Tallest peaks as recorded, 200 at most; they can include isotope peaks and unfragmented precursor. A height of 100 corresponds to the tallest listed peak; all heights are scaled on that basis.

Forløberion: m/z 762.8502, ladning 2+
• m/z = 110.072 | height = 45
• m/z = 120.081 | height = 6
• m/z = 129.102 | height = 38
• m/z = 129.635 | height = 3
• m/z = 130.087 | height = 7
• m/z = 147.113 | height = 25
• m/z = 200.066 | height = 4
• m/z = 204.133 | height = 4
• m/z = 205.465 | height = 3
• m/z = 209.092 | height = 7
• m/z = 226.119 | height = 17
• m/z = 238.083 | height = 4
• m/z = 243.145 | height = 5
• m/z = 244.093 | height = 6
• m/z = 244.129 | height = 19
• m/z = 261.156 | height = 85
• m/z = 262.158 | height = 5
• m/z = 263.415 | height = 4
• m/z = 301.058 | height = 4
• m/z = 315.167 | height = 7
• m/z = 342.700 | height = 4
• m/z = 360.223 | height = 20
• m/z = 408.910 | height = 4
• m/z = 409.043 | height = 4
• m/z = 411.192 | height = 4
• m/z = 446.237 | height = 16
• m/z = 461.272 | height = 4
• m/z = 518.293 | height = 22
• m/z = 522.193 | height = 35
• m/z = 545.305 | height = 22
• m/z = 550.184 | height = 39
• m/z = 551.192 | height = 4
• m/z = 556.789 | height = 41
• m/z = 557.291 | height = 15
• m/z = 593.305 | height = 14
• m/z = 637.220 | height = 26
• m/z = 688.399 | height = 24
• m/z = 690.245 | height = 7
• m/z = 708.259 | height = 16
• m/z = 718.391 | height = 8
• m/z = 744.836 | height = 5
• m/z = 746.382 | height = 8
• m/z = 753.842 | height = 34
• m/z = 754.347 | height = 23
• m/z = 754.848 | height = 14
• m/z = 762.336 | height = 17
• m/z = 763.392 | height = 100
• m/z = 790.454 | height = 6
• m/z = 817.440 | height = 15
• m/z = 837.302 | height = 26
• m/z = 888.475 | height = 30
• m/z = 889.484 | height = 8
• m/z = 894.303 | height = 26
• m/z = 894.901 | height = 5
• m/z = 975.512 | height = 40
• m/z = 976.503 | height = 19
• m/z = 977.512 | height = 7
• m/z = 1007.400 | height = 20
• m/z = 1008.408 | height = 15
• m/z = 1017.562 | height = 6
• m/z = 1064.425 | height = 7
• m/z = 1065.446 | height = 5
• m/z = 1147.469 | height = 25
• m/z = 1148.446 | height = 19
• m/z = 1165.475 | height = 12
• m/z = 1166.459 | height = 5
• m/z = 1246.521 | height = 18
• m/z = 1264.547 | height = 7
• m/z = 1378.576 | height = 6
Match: N(-17.03)GEEHSAEGLGTVNK (70%) or something else (30%)
Interpreted peaks:
| m/z | ion |
|---|---|
| 110.07 | H immonium |
| 129.10 | y1-H2O |
| 130.09 | y1-NH3 |
| 147.11 | y1 |
| 243.15 | y2-H2O |
| 244.13 | y2-NH3 |
| 261.16 | y2 |
| 262.16 | y2 isotope |
| 315.17 | TVN internal |
| 360.22 | y3 |
| 461.27 | y4 |
| 518.29 | y5 |
| 522.19 | a5 |
| 550.18 | b5 |
| 551.19 | b5 isotope |
| 556.79 | y11^2+ |
| 557.29 | y11^2+ isotope |
| 637.22 | b6 |
| 688.40 | y7 |
| 690.25 | b7-H2O |
| 708.26 | b7 |
| 753.84 | parent-H2O^2+ |
| 754.35 | parent-H2O^2+ isotope |
| 754.85 | parent-H2O^2+ 2nd isotope |
| 817.44 | y8 |
| 837.30 | b8 |
| 888.48 | y9 |
| 889.48 | y9 isotope |
| 975.51 | y10 |
| 1007.40 | b10 |
| 1008.41 | b10 isotope |
| 1064.43 | b11 |
| 1147.47 | b12-H2O |
| 1148.45 | b12-NH3 |
| 1165.48 | b12 |
| 1246.52 | b13-H2O |
| 1264.55 | b13 |
| 1378.58 | b14 |

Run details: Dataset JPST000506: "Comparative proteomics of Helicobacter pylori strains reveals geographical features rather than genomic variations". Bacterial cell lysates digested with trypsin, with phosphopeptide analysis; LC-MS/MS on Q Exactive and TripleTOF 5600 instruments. Protein cleavage by trypsin.